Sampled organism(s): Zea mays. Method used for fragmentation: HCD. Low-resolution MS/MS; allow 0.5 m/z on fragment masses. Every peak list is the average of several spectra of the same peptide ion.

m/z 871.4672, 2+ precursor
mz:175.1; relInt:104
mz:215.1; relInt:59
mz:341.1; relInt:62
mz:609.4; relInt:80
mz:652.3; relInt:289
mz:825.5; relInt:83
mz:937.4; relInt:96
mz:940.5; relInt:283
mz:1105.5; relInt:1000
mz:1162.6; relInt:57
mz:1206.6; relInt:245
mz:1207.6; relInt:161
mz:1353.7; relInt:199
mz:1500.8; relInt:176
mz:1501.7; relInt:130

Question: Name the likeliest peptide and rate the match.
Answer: KLFFTPAAVDYLNSR - 99%

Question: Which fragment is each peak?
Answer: 175.1 y1, 652.3 y5, 937.4 y8, 1105.5 y10, 1206.6 y11, 1353.7 y12, 1500.8 y13, 609.4 a5, 1207.6 y11 iso1, 1501.7 y13 iso1

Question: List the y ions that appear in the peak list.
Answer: y1, y5, y8, y10, y11, y12 and y13.

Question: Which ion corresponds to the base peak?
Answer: m/z 1105.5 = y10; the last 10 residues (PAAVDYLNSR), charge 1+.